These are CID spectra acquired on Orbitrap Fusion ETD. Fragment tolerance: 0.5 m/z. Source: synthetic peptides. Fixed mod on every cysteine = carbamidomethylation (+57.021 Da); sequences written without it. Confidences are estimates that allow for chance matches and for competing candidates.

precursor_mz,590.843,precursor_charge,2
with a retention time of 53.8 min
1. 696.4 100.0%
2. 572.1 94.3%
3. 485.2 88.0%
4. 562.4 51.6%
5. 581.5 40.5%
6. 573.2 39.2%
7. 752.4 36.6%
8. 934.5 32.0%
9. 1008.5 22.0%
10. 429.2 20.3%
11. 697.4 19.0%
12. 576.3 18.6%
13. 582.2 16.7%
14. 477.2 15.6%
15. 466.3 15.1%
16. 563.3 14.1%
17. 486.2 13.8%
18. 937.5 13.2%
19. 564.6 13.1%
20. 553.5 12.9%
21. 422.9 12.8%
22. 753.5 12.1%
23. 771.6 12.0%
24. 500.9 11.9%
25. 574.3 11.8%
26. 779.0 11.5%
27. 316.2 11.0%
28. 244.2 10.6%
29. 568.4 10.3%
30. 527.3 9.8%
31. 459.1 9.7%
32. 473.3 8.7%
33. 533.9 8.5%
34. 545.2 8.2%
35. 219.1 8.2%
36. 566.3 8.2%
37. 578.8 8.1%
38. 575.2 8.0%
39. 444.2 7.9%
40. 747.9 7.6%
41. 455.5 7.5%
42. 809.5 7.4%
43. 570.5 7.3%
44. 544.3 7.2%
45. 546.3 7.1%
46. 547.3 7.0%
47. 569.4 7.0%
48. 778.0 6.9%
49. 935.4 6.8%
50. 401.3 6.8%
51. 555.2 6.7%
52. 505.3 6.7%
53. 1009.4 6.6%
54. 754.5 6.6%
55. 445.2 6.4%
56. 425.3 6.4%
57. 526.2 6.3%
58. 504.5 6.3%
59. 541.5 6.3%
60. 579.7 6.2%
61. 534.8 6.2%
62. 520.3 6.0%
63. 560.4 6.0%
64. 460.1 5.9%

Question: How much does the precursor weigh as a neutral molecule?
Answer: 1179.671 Da = 2 × (m/z − 1.00728).

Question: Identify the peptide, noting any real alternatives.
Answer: ALMLPAVLQAPG (confidence 99%)

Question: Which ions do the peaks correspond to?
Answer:
* 696.4 = b7
* 485.2 = y5
* 581.5 = p-18^2
* 752.4 = y8
* 1008.5 = b10
* 429.2 = b4
* 697.4 = b7 isotope
* 486.2 = y5 isotope
* 937.5 = b9
* 753.5 = y8 isotope
* 316.2 = b3
* 244.2 = y3
* 566.3 = y6-18
* 809.5 = b8
* 401.3 = a4
* 1009.4 = b10 isotope
* 526.2 = b5

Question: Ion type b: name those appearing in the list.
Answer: b3, b4, b5, b7, b8, b9 and b10.

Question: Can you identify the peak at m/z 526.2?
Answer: The ion b5 gives the peak at m/z 526.2; it corresponds to the first 5 residues (ALMLP), charge 1+.